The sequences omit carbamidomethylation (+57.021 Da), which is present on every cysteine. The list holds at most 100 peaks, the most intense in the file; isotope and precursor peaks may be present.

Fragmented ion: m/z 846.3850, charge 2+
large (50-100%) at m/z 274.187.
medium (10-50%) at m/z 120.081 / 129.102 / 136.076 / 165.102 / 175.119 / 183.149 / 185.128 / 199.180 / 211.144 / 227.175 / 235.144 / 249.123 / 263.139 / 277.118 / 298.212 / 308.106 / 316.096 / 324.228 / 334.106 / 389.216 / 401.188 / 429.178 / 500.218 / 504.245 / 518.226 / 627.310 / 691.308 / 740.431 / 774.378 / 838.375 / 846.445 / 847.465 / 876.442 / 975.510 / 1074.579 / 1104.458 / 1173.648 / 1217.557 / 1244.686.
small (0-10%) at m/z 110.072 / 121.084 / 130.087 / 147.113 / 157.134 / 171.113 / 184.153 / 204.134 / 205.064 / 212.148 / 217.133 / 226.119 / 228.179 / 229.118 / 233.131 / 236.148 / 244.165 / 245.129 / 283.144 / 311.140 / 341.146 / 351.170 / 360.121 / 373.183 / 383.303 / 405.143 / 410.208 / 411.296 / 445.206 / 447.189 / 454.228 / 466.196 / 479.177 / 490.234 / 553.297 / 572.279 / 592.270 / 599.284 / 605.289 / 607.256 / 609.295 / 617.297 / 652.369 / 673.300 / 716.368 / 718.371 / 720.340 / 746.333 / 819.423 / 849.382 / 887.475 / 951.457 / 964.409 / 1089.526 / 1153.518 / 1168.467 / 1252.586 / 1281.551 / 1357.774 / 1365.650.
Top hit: VYFESDIFPQDM[Oxidation]GK
Confidence in the match: very strong, 99%
Monoisotopic mass: 1690.7549 Da; Intensity explained: 28%; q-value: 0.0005; Observed mass: 1690.755 Da; Specificity: one end was not made by the enzyme; Residues whose order the peaks leave open: V1-Y2, S5-D6, P9-Q10
What each peak is:
147.113	y1
204.134	y2
351.170	y3
466.196	y4
691.308	y6
838.375	y7
951.457	y8
1153.518	y10
263.139	b2
410.208	b3
129.102	y1-18
130.087	y1-17
627.310	y6-64
673.300	y6-18
774.378	y7-64
1089.526	y10-64
245.129	b2-18
235.144	a2
341.146	internal PQD
479.177	internal FESD
120.081	imm. F
136.076	imm. Y
121.084	imm. F isotope
236.148	a2 isotope

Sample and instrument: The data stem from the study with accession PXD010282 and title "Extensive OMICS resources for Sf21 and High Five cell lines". Species listed for the study: Spodoptera frugiperda and Trichoplusia ni. Conditions of this sample: strain: Sf21; material: cells; extract: tryptic peptides, high pH reversed-phase prefractionated; method: MaxQuant Andromeda peak list, HCD FTMS. Cleaved with trypsin. Fragments with a clear isotope pattern were recalculated as singly charged ions.